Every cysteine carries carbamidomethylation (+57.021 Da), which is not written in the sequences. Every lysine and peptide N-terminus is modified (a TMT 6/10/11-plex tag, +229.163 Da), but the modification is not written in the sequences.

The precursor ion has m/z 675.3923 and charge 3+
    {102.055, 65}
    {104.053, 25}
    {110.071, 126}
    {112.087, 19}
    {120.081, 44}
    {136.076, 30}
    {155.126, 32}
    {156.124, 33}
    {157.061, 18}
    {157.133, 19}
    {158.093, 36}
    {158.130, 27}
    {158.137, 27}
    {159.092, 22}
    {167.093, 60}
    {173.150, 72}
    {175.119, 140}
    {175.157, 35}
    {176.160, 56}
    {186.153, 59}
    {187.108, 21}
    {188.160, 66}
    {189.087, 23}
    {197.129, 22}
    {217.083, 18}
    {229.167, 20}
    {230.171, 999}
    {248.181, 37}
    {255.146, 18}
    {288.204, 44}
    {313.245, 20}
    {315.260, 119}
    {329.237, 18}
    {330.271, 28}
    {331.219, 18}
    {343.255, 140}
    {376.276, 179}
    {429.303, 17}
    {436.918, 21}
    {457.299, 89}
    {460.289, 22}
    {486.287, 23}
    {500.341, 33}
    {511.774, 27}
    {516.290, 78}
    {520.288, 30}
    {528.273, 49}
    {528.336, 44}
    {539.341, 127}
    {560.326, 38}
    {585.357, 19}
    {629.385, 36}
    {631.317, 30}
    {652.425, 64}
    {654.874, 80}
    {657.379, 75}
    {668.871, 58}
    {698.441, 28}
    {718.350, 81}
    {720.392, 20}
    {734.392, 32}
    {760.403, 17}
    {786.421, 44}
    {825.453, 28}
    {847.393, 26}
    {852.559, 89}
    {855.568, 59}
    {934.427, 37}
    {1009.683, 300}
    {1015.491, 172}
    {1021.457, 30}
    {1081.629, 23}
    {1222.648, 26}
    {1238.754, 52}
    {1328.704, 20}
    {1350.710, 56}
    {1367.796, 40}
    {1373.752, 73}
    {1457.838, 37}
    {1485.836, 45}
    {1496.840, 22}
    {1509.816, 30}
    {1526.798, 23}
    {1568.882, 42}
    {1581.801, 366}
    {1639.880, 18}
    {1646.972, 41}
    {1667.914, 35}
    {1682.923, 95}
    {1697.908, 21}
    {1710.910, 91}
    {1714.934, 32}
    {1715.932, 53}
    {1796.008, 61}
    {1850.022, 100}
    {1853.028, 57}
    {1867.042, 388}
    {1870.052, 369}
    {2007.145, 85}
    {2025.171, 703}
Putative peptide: LNAEENDKLYK
Match confidence: 0.99
Precursor error: -0.4 ppm | Intensity explained: 36% | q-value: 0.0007 | Protein: Nesprin-2 (SYNE2, Q8WXH0) | Residues: 3125-3135 | Taxon: Homo sapiens | Residues the ladder does not order: N6-D7
Annotation:
  230.171 whole tag
  1009.683 y_4
  376.276 y_1
  1015.491 b_7
  343.255 b_1
  539.341 y_2
  315.260 a_1
  457.299 b_2
  657.379 b_4
  102.055 imm E
  652.425 y_3
  1238.754 y_6
  1485.836 b_9
  786.421 b_5
  528.336 b_3
  1367.796 y_7
  1457.838 a_9
  629.385 a_4
  500.341 a_3
  136.076 imm Y
  1496.840 y_8
  429.303 a_2

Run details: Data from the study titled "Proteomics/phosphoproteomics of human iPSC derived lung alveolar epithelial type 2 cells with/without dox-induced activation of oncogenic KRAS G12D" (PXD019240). Taxon: Homo sapiens. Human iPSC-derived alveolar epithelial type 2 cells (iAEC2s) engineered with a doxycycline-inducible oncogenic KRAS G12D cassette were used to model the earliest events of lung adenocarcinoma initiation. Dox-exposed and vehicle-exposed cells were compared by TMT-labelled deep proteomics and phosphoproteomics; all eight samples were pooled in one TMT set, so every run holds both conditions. Experimental condition: strain: iPSC line with NKX2-1 GFP and SFTPC tdTomato reporters; material: iPSC-derived alveolar epithelial type 2 cells; genotype: doxycycline-inducible KRAS G12D in AAVS1; extract: whole proteome; tmt mix: doxycycline vs vehicle. Digestion of the proteins employed trypsin. Acquired on Q Exactive HF-X. Fragment peaks have been charge-reduced to 1+ wherever their charge could be determined.